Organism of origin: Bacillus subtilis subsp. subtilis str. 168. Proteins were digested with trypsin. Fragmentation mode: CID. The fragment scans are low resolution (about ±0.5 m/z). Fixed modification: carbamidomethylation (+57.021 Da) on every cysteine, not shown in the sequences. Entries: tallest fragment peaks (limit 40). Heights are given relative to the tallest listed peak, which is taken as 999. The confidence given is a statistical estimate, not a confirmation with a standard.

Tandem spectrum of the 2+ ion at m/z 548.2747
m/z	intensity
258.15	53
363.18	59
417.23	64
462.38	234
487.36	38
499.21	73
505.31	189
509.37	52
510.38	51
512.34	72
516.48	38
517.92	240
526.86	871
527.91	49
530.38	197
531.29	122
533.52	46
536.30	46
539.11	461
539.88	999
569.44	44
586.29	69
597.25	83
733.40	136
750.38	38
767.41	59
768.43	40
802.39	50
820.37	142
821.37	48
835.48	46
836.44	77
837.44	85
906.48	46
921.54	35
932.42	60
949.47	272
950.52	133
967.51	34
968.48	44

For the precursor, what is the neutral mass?
Neutral mass: 1094.535 Da; formula: (m/z − 1.00728) × 2.

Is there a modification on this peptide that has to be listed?
Yes, record carbamylation on the N-terminus.

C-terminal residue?
It is lysine (K).

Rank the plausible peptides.
[Carbamyl]-ERGISFSEK, probability 0.85

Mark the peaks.
| m/z | ion |
|---|---|
| 539.11 | p-H2O++ |
| 949.47 | b8 |
| 462.38 | y8++ |
| 820.37 | b7 |
| 733.40 | b6 |
| 950.52 | b8 isotope |
| 597.25 | y5 |
| 499.21 | b4 |
| 586.29 | b5 |
| 932.42 | b8-NH3 |
| 363.18 | y3 |
| 767.41 | y7 |
| 258.15 | y2-H2O |
| 802.39 | b7-H2O |
| 821.37 | b7 isotope |
| 906.48 | y8-NH3 |
| 750.38 | y7-NH3 |
| 921.54 | a8 |